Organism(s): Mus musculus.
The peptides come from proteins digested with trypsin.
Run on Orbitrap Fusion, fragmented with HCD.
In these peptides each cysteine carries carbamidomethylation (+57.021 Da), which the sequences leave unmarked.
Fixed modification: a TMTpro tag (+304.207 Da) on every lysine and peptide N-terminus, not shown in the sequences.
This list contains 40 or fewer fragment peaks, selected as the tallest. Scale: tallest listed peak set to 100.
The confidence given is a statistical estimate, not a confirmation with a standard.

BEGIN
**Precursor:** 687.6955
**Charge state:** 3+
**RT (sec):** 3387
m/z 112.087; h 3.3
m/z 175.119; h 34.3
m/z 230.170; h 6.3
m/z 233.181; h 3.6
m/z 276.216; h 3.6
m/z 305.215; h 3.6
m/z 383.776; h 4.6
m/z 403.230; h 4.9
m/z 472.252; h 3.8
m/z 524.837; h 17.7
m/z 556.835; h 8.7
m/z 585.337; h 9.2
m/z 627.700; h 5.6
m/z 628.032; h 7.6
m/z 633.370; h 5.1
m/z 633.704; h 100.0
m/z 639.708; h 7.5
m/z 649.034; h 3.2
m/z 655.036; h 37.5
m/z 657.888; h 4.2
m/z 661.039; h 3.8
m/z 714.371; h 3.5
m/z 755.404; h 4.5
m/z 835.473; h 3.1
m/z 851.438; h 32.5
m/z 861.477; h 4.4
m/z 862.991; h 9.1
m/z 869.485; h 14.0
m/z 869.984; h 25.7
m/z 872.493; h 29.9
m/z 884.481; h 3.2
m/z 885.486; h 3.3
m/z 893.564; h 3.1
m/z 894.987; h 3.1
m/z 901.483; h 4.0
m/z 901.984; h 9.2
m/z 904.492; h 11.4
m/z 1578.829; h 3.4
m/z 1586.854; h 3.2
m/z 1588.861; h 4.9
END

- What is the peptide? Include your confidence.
  M(+15.99)KLDHELS(+79.97)LDR
Certainty: confident, 99%

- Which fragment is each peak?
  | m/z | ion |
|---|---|
| 112.087 | immonium R-NH3 |
| 175.119 | y1 |
| 305.215 | tag ion |
| 403.230 | y3 |
| 472.252 | y4-H3PO4 |
| 556.835 | b4²⁺ |
| 585.337 | y5-H3PO4 |
| 655.036 | prec-H3PO4³⁺ |
| 714.371 | y6-H3PO4 |
| 851.438 | y7-H3PO4 |
| 894.987 | b10-H3PO4²⁺ |

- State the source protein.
  DmX-like protein 2 (Dmxl2, Q8BPN8), residues 444 to 454.

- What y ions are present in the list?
  y1 and y3.

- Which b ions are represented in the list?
  b4.

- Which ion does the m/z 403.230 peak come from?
  Ion y3 is the peak at m/z 403.230: the last 3 residues (LDR), charge 1+.